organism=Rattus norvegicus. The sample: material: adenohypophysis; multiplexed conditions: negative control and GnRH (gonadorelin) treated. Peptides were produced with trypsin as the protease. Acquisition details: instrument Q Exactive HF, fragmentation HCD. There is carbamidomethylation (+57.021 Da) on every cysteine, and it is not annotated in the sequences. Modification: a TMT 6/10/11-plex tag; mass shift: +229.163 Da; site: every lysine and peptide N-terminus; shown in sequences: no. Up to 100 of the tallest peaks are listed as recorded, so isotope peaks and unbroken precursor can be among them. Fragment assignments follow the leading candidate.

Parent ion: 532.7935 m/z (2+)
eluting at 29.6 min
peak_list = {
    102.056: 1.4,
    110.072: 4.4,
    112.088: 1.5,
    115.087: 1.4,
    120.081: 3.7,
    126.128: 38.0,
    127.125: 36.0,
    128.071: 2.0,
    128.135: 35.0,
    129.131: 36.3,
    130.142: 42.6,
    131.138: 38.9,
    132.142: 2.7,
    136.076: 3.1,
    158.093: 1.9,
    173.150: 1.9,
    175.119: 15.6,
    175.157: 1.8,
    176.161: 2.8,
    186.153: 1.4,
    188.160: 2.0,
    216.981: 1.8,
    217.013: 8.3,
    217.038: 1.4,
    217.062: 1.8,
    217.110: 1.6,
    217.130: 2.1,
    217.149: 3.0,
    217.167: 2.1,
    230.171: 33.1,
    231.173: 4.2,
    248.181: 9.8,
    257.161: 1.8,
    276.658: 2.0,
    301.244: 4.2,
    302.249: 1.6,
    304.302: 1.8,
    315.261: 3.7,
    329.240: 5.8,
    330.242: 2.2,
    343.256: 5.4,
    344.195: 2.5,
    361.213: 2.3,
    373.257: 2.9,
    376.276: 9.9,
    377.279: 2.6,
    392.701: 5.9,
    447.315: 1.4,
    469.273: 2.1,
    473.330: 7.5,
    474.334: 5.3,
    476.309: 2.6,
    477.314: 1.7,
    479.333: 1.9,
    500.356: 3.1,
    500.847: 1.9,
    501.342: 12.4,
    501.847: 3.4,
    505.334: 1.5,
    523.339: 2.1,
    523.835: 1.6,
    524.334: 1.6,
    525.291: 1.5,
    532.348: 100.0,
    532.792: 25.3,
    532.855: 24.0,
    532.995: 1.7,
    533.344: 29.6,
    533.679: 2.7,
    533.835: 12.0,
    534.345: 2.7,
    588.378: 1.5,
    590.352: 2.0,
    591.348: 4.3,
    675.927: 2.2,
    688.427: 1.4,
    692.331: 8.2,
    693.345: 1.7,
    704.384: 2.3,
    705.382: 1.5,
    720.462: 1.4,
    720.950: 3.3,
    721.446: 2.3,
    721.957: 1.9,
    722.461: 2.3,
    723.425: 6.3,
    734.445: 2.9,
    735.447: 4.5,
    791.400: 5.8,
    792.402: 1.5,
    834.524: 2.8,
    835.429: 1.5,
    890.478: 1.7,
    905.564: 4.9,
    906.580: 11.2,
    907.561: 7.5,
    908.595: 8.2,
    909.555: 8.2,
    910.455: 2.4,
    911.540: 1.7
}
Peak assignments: 175.119 [y1], 373.257 [y3], 704.384 [y6], 361.213 [b1], 692.331 [b4], 791.400 [b5], 890.478 [b6], 158.093 [y1-NH3], 257.161 [y2-NH3], 532.792 [p(2+)], 102.056 [immonium E], 112.088 [immonium R-NH3], 230.171 [cleaved tag], 126.128 [tag reporter], 127.125 [tag reporter], 128.135 [tag reporter], 129.131 [tag reporter], 130.142 [tag reporter], 131.138 [tag reporter], 132.142 [tag reporter+i], 231.173 [cleaved tag+i], 705.382 [y6+i], 792.402 [b5+i]
Proposed sequence: MMAEVVR
Match confidence: 0.90
PTMs: only the fixed ones
Calculated monoisotopic mass: 1063.5721 Da
Mass error: +0.3 ppm
Explained intensity: 45%
Backbone bonds with an ion: 4 of 6
Protein: Protein O-glucosyltransferase 1 (Poglut1, G3V9D0)
Protein's organism: Rattus norvegicus
Order not fixed by the main ion series: M2-E4